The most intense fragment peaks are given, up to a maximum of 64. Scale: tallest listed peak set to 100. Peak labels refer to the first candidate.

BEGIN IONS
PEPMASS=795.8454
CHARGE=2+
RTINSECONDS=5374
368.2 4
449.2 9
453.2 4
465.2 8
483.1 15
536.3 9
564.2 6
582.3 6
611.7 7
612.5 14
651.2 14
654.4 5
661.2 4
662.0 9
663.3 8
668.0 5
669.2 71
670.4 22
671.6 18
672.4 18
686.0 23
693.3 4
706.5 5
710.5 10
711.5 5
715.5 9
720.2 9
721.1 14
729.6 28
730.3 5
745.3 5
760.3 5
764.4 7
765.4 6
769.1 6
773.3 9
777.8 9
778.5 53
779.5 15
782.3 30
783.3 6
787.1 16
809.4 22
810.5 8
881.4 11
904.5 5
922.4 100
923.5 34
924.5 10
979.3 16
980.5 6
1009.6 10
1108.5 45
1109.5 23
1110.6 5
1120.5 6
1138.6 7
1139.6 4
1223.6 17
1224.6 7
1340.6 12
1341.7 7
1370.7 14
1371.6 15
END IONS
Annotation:
y3: 368.2
y4: 483.1
y6: 669.2
y7: 782.3
y8: 881.4
y9: 1009.6
y10: 1138.6
y12: 1340.6
b4: 453.2
b5: 582.3
b6: 710.5
b7: 809.4
b8: 922.4
b10: 1108.5
b11: 1223.6
b11++: 612.5
b12: 1370.7
b12++: 686.0
b13++: 729.6
y4-H2O: 465.2
y6-H2O: 651.2
y7-H2O: 764.4
y10-H2O: 1120.5
y12-H2O++: 662.0
b5-H2O: 564.2
b6-NH3: 693.3
b8-H2O: 904.5
p-H2O++: 787.1
y6 iso1: 670.4
b6 iso1: 711.5
y7 iso1: 783.3
b7 iso1: 810.5
b8 iso1: 923.5
b10 iso1: 1109.5
y10 iso1: 1139.6
b11 iso1: 1224.6
y12 iso1: 1341.7
b12 iso1: 1371.6
ID: YSSDEKVLGEDFSD (0.99)
Mods: none
Theoretical neutral mass: 1589.6733 Da
Error: +1.8 ppm
Intensity explained: 71%
Bonds covered: 10 of 13
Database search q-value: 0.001
Measured neutral mass: 1589.676 Da
Peptide ends: one end was not made by the enzyme
Order not fixed by the main ion series: Y1-S2, S3-D4, G9-E10

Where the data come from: Sample conditions: organism: Bacillus subtilis; strain: 168 trp+; material: cells; extract: Arg-C digest; method: LTQ Orbitrap Elite, CID. The data were collected using CID fragmentation. Fragments were measured at unit resolution, so match them within 0.5 m/z.